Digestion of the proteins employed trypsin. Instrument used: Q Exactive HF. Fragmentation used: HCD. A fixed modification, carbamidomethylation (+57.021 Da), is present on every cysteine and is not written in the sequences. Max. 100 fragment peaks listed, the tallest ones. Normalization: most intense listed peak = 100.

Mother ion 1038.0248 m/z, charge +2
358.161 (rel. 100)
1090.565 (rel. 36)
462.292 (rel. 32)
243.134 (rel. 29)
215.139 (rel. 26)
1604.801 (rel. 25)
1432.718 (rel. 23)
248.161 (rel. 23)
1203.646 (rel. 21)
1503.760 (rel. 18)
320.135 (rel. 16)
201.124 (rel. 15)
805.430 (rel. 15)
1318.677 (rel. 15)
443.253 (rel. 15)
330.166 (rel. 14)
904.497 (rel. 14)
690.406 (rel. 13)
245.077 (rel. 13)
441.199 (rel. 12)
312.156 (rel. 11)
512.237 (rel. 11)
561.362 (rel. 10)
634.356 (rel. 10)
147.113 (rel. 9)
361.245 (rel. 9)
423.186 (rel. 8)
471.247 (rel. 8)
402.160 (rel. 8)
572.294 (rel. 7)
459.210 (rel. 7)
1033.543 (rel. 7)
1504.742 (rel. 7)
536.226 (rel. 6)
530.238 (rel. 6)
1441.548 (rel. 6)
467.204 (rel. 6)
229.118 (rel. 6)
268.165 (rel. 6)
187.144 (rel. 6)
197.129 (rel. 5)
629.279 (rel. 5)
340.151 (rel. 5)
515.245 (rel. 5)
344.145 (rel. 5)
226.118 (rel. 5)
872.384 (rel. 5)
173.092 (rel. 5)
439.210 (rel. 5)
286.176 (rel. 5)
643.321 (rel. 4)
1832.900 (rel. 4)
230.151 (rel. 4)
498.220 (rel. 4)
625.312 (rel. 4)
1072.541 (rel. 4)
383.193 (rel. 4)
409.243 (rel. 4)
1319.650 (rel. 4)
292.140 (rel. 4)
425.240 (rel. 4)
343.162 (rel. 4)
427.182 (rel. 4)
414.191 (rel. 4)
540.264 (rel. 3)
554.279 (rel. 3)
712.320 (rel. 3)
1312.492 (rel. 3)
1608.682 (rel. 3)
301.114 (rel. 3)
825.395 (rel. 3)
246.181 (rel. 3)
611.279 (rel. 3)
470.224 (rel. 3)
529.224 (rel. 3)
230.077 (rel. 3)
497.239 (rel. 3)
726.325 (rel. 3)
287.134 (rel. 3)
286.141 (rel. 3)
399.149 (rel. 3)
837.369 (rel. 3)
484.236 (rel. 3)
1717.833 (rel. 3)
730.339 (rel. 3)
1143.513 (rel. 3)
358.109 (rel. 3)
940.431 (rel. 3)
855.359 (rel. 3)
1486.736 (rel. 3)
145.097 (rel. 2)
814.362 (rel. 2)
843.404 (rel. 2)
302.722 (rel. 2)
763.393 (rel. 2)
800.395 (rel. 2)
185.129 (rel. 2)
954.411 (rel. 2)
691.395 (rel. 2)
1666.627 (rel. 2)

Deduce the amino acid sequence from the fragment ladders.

A neutral mass of 2074.035 Da follows from the precursor at m/z 1038.0248 with charge 2+.

The y series goes from the C-terminus, and its starting value is water plus a proton (19.018):
y1 147.113: +128.095 = K
y2 248.161: +101.048 = T
y3 361.245: +113.084 = L/I
y4 462.292: +101.047 = T
y5 561.362: +99.070 = V
y6 690.406: +129.044 = E
y7 805.430: +115.024 = D
y8 904.497: +99.067 = V
y9 1033.543: +129.046 = E
y10 1090.565: +57.022 = G
y11 1203.646: +113.081 = L/I
y12 1318.677: +115.031 = D
y13 1432.718: +114.041 = N
y14 1503.760: +71.042 = A
y15 1604.801: +101.041 = T
y17 1832.900: +228.099 = possibly D + L/I, or E + V, or M + P, or N + N (order not shown)
End of the y ladder to MH+: 242.14 = possibly E + L/I, or K + N (order not shown)

Stepping through the b ions from the N-terminus, beginning from a proton (1.007):
b2 243.134: +242.127 = possibly E + L/I, or K + N (order not shown)
b3 358.161: +115.027 = D
b4 471.247: +113.086 = L/I
b5 572.294: +101.047 = T

These singly charged ions give only part of the sequence: [gap 242.127]DLTANDLGEVDEVTLTK. L = Leu or Ile.

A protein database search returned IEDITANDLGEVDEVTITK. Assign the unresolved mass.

IE weighs 242.127, for the gap of 242.127.
Its calculated mass is 2074.032 Da, and the precursor gives 2074.035.

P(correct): 99%
Fragment matches:
- 145.10: internal TA-CO
- 147.11: y1
- 173.09: internal TA
- 201.12: internal VT
- 215.14: a2
- 229.12: internal DI
- 230.08: internal ND
- 230.15: y2-H2O
- 243.13: b2
- 245.08: internal ED
- 248.16: y2
- 268.17: internal ITA-H2O
- 286.14: internal DLG
- 286.18: internal ITA
- 287.13: internal TAN
- 301.11: internal AND
- 330.17: a3
- 340.15: b3-H2O
- 343.16: internal NDL
- 344.15: internal EVD
- 358.16: b3
- 361.25: y3
- 402.16: internal TAND
- 443.25: a4
- 459.21: internal EDIT
- 462.29: y4
- 471.25: b4
- 554.28: b5-H2O
- 561.36: y5
- 572.29: b5
- 625.31: b6-H2O
- 690.41: y6
- 805.43: y7
- 904.50: y8
- 1033.54: y9
- 1072.54: y10-H2O
- 1090.57: y10
- 1203.65: y11
- 1318.68: y12
- 1432.72: y13
- 1486.74: y14-NH3
- 1503.76: y14
- 1604.80: y15
- 1832.90: y17